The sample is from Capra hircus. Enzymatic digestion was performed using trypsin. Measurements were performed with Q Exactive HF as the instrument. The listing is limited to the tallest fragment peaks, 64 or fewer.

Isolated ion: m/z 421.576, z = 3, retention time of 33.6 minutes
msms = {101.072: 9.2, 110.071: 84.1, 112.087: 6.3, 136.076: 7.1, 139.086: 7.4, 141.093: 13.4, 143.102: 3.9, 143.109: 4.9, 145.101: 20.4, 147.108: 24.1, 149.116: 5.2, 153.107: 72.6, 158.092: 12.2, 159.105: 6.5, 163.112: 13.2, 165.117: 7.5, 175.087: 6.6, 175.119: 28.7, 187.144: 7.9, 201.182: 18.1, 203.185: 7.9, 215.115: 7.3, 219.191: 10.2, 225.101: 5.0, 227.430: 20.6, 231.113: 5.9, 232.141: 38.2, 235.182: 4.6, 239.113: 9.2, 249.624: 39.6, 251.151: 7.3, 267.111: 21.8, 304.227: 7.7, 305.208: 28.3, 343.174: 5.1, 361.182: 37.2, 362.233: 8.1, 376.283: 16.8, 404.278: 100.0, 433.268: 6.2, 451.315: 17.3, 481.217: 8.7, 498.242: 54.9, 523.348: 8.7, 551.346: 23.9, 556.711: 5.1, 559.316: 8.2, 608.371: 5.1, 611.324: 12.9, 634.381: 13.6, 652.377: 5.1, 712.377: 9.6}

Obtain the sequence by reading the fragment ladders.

The neutral mass calculated from the precursor m/z 421.576 and charge 3+ is 1261.706 Da.

y series, reading in from the C-terminus, initial value water plus a proton (19.018):
y1 175.119: +156.101 = R
y2 232.141: +57.022 = G
y3 361.182: +129.041 = E
y4 498.242: +137.060 = H
y5 611.324: +113.082 = L/I
y6 712.377: +101.053 = T
The last y ion falls 550.34 short of MH+, which corresponds to perhaps F + V, after taking off the terminal +304.21 (order unknown)

The b ladder begins at 1.007 (a proton) and is read from the N-terminus:
b1 404.278: +403.271 = V with the terminal +304.21
b2 551.346: +147.068 = F

Match: [iTRAQ8plex]-VFTLHEGR, calculated mass 1261.709 Da. The steps do not tell L from I, so the letters chosen there are not shown by the ladders.

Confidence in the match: 99%
Marked peaks:
110.071 → immonium H
112.087 → immonium R-NH3
158.092 → y1-NH3
175.119 → y1
215.115 → y2-NH3
232.141 → y2
239.113 → HE-CO internal
249.624 → y4 2+
251.151 → LH internal
267.111 → HE internal
343.174 → y3-H2O
361.182 → y3
376.283 → a1
404.278 → b1
481.217 → y4-NH3
498.242 → y4
523.348 → a2
551.346 → b2
611.324 → y5
634.381 → b3-H2O
712.377 → y6